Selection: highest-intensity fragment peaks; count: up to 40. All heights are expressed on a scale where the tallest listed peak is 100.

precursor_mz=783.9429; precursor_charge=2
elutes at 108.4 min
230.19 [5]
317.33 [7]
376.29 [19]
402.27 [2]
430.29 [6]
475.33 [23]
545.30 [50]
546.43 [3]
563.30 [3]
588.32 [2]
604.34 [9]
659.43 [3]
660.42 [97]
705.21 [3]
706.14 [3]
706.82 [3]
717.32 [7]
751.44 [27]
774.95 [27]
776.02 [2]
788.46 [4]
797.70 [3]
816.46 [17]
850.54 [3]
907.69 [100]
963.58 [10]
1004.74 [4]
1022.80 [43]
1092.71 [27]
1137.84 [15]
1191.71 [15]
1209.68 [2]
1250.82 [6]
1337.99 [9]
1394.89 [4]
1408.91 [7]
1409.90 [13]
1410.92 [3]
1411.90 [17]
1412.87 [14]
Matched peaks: 376.29 -> y_1 +K[+229.1629] | 475.33 -> y_2 +V | 604.34 -> y_3 +E | 751.44 -> y_4 +F | 850.54 -> y_5 +V | 907.69 -> y_6 +G | 1022.80 -> y_7 +D | 1137.84 -> y_8 +D | 1250.82 -> y_9 +I | 317.33 -> b_1 +[+229.1629]-S | 430.29 -> b_2 +I | 545.30 -> b_3 +D | 660.42 -> b_4 +D | 717.32 -> b_5 +G | 816.46 -> b_6 +V | 963.58 -> b_7 +F | 1092.71 -> b_8 +E | 1191.71 -> b_9 +V | 1004.74 -> y_7-H2O | 402.27 -> a_2 | 788.46 -> a_6 | 774.95 -> precursor-H2O^2+ | 546.43 -> b_3 isotope
Hits:
* [+229.1629]-SIDDGVFEVK[+229.1629] (confidence 99%)
Molecular formula: C65[13C]8H117N13[15N]2O22
Error: +0.4 ppm
Share of listed intensity explained: 85%
Bonds covered: 9 of 9
Precursor neutral mass: 1565.871 Da
Peptide ends: one end was not made by the enzyme
Order not shown by the fragments: none

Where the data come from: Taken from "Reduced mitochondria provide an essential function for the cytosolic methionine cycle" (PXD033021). The origin of the sample is Paratrimastix pyriformis. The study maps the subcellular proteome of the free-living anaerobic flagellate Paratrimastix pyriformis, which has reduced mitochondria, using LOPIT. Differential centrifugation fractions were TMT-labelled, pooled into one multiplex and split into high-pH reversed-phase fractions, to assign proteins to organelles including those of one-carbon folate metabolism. The sample: material: cells; tmt channels: differential centrifugation subcellular fractions (LOPIT). Protease for the digest: trypsin. Instrument used: Orbitrap Fusion. Fragmentation used: CID. Fragment m/z values are accurate only to about 0.5.